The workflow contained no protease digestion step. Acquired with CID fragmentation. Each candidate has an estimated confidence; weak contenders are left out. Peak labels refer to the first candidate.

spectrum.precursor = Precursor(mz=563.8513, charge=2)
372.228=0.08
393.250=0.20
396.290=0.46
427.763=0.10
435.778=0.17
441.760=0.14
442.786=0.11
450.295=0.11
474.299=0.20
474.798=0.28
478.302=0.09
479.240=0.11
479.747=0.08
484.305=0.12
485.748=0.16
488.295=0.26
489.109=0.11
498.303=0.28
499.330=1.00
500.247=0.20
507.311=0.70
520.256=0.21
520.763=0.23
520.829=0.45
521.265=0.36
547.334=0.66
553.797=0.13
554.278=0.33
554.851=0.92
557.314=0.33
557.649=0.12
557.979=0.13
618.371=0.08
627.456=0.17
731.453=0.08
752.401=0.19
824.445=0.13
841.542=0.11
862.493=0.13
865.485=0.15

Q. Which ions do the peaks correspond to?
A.
441.760 b7^2
498.303 b8^2
499.330 y8^2
500.247 b4
554.851 precursor-H2O^2
627.456 y5
752.401 b6-NH3
841.542 y7
865.485 b7-NH3

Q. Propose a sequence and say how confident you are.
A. ERVDRIILL (0.99)

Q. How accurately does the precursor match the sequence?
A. theoretical_mz=563.8508; error=+0.9 ppm.

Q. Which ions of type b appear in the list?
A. b4, b7 and b8.

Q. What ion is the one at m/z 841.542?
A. m/z 841.542: y7, the last 7 residues (VDRIILL), charge 1+.